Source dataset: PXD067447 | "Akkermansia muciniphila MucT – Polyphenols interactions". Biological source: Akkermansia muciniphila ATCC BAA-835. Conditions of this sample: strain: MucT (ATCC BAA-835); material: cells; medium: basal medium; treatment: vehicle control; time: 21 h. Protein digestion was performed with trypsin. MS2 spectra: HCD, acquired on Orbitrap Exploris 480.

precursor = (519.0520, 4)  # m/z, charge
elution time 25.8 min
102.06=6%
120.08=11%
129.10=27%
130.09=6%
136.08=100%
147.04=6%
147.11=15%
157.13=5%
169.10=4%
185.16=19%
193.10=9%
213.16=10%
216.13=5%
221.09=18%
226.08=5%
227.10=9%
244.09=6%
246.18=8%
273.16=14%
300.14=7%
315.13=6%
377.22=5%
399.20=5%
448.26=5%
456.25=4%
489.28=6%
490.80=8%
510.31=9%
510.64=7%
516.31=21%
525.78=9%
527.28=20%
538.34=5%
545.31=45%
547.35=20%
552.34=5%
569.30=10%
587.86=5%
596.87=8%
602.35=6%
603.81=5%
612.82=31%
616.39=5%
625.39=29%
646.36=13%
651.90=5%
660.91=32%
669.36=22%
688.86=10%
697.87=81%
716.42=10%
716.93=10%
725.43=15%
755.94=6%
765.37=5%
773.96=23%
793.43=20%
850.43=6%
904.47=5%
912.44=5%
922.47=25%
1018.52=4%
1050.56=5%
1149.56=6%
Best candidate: LVENAPEAGVLAVRKELHK, probability 0.99
Chemical formula: C92H157N27O27
Calculated mass: 2072.1742 Da
Explained intensity: 34%
Bonds covered: 9 of 18
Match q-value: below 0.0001
Source protein: Leucine--tRNA ligase (leuS, B2UM29)
Observed mass: 2072.179 Da
Residues the ladder does not order: L1-V2, E3-N4, G9-V10, A12-H18
Annotated peaks: imm E (102.06); y1-H2O (129.10); y1-NH3 (130.09); y1 (147.11); a2 (185.16); b2 (213.16); int. ENA (315.13); b4 (456.25); y8++ (490.80); y14+++ (516.31); b5 (527.28); y9-H2O++ (538.34); y9++ (547.35); y11-H2O++ (616.39); y11++ (625.39); y12-H2O++ (651.90); y12++ (660.91); y13-H2O++ (716.42); y13-H2O++ 13C (716.93); y13++ (725.43); y14++ (773.96)
Probably mixed in: YGLSSKEFTPAMVK, 3+, precursor 519.94. Ions: b2 (221.09); y2 (246.18); y3 (377.22); y4 (448.26); y5 (545.31); y6 (646.36); y7 (793.43); b8 (912.44); y8 (922.47)